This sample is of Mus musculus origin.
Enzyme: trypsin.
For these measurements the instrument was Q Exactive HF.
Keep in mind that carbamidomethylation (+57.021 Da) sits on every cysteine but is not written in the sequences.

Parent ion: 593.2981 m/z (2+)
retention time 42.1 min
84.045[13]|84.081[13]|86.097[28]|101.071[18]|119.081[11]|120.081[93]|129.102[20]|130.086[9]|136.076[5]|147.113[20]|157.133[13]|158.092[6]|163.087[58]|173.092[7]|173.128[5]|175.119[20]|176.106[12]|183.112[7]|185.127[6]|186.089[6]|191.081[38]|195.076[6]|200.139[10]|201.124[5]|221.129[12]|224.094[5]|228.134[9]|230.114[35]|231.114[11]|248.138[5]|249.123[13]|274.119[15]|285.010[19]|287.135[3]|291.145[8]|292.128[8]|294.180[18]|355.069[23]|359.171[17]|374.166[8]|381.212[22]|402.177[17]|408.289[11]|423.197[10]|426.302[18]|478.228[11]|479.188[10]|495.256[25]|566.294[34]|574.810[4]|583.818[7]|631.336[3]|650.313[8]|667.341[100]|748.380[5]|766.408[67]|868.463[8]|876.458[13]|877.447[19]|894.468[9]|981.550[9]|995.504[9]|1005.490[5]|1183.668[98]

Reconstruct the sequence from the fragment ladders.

Precursor m/z 593.2981 at 2+ works out to 1184.582 Da neutral mass.

y ladder from the C-terminus, baseline water + proton = 19.018:
y1 147.113: +128.095 = K
y2 294.180: +147.067 = F
y3 381.212: +87.032 = S
y4 495.256: +114.044 = N
y5 566.294: +71.038 = A
y6 667.341: +101.047 = T
y7 766.408: +99.067 = V
y8 894.468: +128.060 = Q
The last y ion falls 291.12 short of MH+, which corresponds to possibly Q + Y

Series: b; read from: N-terminus; start: a proton (1.007):
b1 191.081: +190.074 = F with the terminal +43.01
b2 292.128: +101.047 = T

Match = [+43.0058]-FTQVTANSFK, mass (calc.) = 1184.583 Da.

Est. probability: 0.90
Fragment ions: 147.11 [y1], 294.18 [y2], 381.21 [y3], 495.26 [y4], 566.29 [y5], 667.34 [y6], 766.41 [y7], 894.47 [y8], 191.08 [b1], 292.13 [b2], 129.10 [y1-H2O], 130.09 [y1-NH3], 478.23 [y4-NH3], 650.31 [y6-NH3], 876.46 [y8-H2O], 877.45 [y8-NH3], 274.12 [b2-H2O], 402.18 [b3-H2O], 163.09 [a1], 158.09 [internal-AN-CO], 173.09 [internal-TA], 173.13 [internal-VT-CO], 183.11 [internal-VT-H2O], 186.09 [internal-AN], 200.14 [internal-QV-CO], 201.12 [internal-VT], 228.13 [internal-QV], 230.11 [internal-TQ], 287.14 [internal-TAN], 374.17 [internal-TANS], 84.05 [immonium Q-NH3], 84.08 [immonium K-NH3], 101.07 [immonium Q], 120.08 [immonium F]